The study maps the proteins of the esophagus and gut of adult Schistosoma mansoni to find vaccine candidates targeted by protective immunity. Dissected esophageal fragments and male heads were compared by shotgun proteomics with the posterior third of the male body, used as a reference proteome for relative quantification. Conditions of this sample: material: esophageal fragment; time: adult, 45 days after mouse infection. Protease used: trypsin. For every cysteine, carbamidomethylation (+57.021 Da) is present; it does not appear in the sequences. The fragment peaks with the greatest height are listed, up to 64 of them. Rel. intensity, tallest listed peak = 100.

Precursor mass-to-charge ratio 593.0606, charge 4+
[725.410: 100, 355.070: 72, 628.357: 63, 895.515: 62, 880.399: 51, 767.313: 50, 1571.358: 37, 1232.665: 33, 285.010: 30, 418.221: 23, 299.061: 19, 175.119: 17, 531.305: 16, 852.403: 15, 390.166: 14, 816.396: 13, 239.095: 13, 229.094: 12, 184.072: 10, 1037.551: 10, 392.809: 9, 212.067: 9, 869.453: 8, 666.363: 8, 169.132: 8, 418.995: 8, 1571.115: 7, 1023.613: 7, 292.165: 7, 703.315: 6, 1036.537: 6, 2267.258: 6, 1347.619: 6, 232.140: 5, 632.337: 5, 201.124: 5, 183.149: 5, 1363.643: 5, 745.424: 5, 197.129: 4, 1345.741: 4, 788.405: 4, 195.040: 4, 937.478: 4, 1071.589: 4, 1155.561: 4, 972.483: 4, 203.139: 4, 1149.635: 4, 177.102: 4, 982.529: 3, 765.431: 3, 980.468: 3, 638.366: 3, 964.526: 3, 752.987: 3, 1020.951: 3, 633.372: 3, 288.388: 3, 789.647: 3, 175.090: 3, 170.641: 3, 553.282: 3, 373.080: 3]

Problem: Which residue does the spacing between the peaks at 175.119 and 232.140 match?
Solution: They sit 57.021 apart, and that matches glycine (G) (residue mass 57.021).

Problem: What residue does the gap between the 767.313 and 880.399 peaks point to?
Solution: Gap of 113.086 observed, consistent with residue mass 113.084 for leucine or isoleucine (L/I).

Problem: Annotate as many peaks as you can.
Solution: 175.119: y1, 232.140: y2, 292.165: internal YK, 418.221: y3, 531.305: y4, 628.357: y5, 703.315: b6-CH4SO, 725.410: y6, 745.424: y13 2+, 767.313: b6, 816.396: b7-CH4SO, 852.403: a7, 880.399: b7, 895.515: y8, 1023.613: y9

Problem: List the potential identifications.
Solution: M(ox)YRNEGLVGFYKGLPPLWGR - 99%

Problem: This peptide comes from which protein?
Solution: Phosphate carrier protein, mitochondrial (G4V6T6), residues 157 to 176.

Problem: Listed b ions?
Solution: b6 and b7.